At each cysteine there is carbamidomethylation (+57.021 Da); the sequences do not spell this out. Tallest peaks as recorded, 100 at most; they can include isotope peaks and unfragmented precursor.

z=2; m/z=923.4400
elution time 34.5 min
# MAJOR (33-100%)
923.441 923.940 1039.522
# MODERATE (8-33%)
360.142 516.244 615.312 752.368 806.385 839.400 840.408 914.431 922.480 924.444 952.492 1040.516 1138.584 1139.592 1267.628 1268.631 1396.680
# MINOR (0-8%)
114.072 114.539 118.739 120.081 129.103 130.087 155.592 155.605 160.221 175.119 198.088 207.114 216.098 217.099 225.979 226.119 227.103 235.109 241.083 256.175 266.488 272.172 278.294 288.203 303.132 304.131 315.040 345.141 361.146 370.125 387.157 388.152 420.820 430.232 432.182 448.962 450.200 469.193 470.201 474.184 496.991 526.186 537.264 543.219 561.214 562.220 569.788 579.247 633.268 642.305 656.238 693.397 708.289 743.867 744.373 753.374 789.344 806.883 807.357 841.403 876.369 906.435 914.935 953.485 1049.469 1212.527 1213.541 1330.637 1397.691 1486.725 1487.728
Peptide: FSSQEEVSLSHVRPED
P(correct): 99%
PTMs: none; Elemental formula: C78H120N22O30; Bond coverage: 11 of 15; From protein: Transforming growth factor beta activator LRRC32 (LRRC32, Q14392); Order taken from the database: F1-S2, S3-Q4, P14-D16
Annotation: p^2+ at 923.441, y9 at 1039.522, p^2+ iso1 at 923.940, y7 at 839.400, y4 at 516.244, y11 at 1267.628, p^2+ iso2 at 924.444, y10 at 1138.584, y9 iso1 at 1040.516, y6 at 752.368, y8 at 952.492, y12 at 1396.680, y5 at 615.312, y14^2+ at 806.385, y7 iso1 at 840.408, y3 at 360.142, y10 iso1 at 1139.592, y11 iso1 at 1268.631, p-H2O^2+ at 914.431, b2 at 235.109, p-H2O^2+ iso1 at 914.935, int. SQ at 216.098, imm(F) at 120.081, b12 at 1330.637, y12 iso1 at 1397.691, b13 at 1486.725, b5 at 579.247, b4-H2O at 432.182, y6 iso1 at 753.374, b13^2+ at 743.867, a2 at 207.114, int. SQE at 345.141, b6 at 708.289, b8-H2O at 876.369, b13^2+ iso1 at 744.373, b7 at 807.357, b13 iso1 at 1487.728, b11-H2O at 1213.541, b3-H2O at 304.131, b4 at 450.200, y14^2+ iso1 at 806.883, b5-NH3 at 562.220, b2-H2O at 217.099, b7-H2O at 789.344, int. SQEE at 474.184, y10^2+ at 569.788, int. SQ-H2O at 198.088, int. PE at 227.103, y3 iso1 at 361.146, int. SSQ at 303.132

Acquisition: The origin of the sample is Homo sapiens. Fragmentation = HCD.